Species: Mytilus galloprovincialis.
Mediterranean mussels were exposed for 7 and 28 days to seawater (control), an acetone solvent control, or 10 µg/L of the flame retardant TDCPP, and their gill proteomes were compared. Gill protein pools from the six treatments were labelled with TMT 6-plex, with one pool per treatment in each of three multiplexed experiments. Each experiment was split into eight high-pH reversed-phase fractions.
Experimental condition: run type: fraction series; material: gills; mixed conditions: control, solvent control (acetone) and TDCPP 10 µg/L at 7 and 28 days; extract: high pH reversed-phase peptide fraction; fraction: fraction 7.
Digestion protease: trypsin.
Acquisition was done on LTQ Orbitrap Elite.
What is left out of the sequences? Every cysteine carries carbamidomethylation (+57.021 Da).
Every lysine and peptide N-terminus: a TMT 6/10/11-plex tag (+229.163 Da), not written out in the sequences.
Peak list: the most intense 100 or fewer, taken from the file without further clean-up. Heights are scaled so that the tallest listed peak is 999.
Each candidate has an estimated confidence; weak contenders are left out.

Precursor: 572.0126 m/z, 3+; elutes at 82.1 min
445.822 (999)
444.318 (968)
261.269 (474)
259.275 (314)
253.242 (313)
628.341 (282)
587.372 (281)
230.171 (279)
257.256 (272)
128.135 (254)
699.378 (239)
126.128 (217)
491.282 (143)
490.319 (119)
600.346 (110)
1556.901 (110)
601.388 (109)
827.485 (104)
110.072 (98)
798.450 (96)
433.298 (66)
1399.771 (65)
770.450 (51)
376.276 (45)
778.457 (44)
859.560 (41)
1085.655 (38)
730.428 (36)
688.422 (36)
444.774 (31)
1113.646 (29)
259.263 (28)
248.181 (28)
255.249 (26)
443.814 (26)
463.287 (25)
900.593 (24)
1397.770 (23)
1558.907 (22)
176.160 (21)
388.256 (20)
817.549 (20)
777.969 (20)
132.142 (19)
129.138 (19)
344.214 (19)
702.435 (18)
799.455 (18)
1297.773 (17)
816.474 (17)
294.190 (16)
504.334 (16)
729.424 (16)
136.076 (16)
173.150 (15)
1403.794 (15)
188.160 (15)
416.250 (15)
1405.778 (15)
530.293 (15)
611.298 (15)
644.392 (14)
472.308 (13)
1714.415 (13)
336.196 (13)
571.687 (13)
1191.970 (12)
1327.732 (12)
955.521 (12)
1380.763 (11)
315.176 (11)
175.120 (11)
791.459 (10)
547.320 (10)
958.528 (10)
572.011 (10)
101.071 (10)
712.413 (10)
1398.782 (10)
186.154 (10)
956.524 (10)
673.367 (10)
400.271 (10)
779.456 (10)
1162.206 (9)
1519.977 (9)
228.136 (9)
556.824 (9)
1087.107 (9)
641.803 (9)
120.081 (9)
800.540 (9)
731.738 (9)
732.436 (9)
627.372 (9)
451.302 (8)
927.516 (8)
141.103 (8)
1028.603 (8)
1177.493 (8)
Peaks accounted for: y1 +K (376.276), y2 +G (433.298), y3 +A (504.334), y4 +P (601.388), y5 +E (730.428), y6 +P (827.485), b1 +W (416.250), b2 +N (530.293), b5 +KPE (1113.646), y5-H2O (712.413), a1 (388.256), a3 (859.560), prec+++ (572.011), whole tag (230.171), tag reporter (126.128), tag reporter (128.135), tag reporter (129.138)
Sequences that fit:
  WNKPEPAGK - 0.90
Mods: only the fixed ones; Formula: C71[13C]12H131N16[15N]3O19; Theoretical neutral mass: 1713.0182 Da; Precursor mass error: -1.3 ppm; Bond coverage: 8 of 8; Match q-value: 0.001; Protein: Glucose-6-phosphate 1-dehydrogenase (MGAL_10B052569, A0A8B6F177); Species: Mytilus galloprovincialis; Precursor neutral mass: 1713.016 Da; Residues the ladder does not order: none
Further peaks fit a co-eluting peptide: NFHAVVQTPGGK, charge 3, m/z 571.67; its peaks: y3 (490.319), b2 (491.282), y4 (587.372), b3 (628.341), y5 (688.422), b4 (699.378), b5 (798.450), y6 (816.474), y9 (1085.655)